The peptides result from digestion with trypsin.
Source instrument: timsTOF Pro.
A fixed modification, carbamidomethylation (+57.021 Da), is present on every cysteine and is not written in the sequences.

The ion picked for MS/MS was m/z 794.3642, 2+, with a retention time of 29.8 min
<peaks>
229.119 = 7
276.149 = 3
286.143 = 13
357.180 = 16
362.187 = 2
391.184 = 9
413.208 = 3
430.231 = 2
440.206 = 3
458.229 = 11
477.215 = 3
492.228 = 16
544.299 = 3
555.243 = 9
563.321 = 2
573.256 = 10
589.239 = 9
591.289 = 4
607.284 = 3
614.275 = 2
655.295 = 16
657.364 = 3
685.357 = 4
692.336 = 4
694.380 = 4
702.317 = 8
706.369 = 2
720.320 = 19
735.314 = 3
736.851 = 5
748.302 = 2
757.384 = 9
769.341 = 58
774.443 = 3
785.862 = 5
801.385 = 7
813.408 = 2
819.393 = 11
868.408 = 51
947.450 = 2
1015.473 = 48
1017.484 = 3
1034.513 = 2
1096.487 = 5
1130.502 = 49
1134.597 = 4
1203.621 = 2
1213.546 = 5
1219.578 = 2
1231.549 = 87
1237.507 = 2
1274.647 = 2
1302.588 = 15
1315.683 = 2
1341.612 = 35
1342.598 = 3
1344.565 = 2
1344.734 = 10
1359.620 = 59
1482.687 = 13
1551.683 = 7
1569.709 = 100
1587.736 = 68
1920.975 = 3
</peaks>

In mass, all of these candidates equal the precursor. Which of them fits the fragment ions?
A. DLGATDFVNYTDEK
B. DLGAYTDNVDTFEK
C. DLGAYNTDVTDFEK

The answer is A.

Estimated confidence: 0.99
Interpreted peaks: 391.184 = y3 +DEK, 492.228 = y4 +T, 655.295 = y5 +Y, 769.341 = y6 +N, 868.408 = y7 +V, 1015.473 = y8 +F, 1130.502 = y9 +D, 1231.549 = y10 +T, 1302.588 = y11 +A, 1359.620 = y12 +G, 736.851 = y13²⁺ +L, 229.119 = b2 +DL, 286.143 = b3 +G, 357.180 = b4 +A, 458.229 = b5 +T, 573.256 = b6 +D, 720.320 = b7 +F, 819.393 = b8 +V, 1096.487 = b10 +NY, 1213.546 = y10-H2O, 607.284 = y10-H2O²⁺, 1341.612 = y12-H2O, 1342.598 = y12-NH3, 440.206 = b5-H2O, 555.243 = b6-H2O, 702.317 = b7-H2O, 801.385 = b8-H2O, 430.231 = a5, 785.862 = p-NH3²⁺